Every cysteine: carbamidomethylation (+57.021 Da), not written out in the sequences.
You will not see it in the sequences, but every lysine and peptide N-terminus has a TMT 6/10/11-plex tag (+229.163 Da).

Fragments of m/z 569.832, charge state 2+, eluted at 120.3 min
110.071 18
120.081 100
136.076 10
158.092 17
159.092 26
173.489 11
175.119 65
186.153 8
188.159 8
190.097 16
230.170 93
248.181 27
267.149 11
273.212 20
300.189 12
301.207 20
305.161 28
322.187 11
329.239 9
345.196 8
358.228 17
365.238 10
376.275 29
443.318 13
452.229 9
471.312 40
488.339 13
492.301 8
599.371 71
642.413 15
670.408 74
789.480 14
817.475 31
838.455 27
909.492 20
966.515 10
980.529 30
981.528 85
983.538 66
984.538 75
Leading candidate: AGLQAFFR
Assignment confidence: 0.99
PTMs: only the fixed ones
Molecular formula: C51[13C]4H84N13[15N]O12
Theoretical neutral mass: 1137.6498 Da
Backbone bonds with an ion: 7 of 7
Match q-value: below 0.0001
Observed mass: 1137.649 Da
Residues the ladder does not order: none
Annotated peaks: 120.081 [Imm-F]; 158.092 [y1-NH3]; 175.119 [y1]; 230.170 [whole tag]; 273.212 [a1]; 301.207 [b1]; 305.161 [y2-NH3]; 322.187 [y2]; 358.228 [b2]; 443.318 [a3]; 452.229 [y3-NH3]; 471.312 [b3]; 599.371 [b4]; 642.413 [a5]; 670.408 [b5]; 789.480 [a6]; 817.475 [b6]; 838.455 [y7]

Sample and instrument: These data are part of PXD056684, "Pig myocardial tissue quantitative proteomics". The analysed material came from Sus scrofa domesticus. Conditions of this sample: strain: Large White; material: myocardial tissue. The peptides come from proteins digested with trypsin. Instrument: Orbitrap Fusion, HCD.